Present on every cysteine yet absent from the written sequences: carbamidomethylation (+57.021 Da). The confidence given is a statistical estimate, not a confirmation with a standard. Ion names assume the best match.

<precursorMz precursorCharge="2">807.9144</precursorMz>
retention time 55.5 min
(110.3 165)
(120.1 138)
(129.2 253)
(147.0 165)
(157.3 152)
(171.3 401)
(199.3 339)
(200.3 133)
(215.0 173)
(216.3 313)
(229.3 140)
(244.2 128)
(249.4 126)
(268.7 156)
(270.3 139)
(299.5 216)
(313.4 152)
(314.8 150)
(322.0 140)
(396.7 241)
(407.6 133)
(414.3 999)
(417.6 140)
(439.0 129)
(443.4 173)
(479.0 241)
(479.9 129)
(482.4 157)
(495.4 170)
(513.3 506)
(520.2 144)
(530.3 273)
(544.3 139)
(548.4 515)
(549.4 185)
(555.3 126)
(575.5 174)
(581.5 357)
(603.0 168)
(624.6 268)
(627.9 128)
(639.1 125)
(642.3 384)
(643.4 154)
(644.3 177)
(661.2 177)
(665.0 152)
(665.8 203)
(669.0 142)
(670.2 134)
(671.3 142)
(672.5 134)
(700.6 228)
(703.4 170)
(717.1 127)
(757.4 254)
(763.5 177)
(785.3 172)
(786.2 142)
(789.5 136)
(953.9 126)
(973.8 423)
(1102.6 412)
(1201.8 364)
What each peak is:
548.4 y4
763.5 y6
439.0 y7^2
973.8 y8
1102.6 y9
1201.8 y10
199.3 b2
414.3 b4
513.3 b5
642.3 b6
530.3 y4-H2O
495.4 b5-H2O
171.3 a2
549.4 y4 M+1
643.4 b6 M+1
Candidate: TPSQVEPLNTEIMR
Assignment confidence: 99%
Not ruled out: none found
Modified residues: none; Monoisotopic mass: 1613.8083 Da; Mass error: +3.7 ppm; Intensity explained: 40%; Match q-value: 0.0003; Residues whose order the peaks leave open: T1-P2, S3-Q4, N9-T10, E11-R14

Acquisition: Species sampled: Mus musculus. Recorded for this sample: material: retina; genotype: RhoP23H/WT heterozygous; health: retinitis pigmentosa model (autosomal dominant). Protein cleavage by trypsin. Note that the data were acquired on Orbitrap Fusion Lumos with HCD fragmentation. The fragment scans are low resolution (about ±0.5 m/z).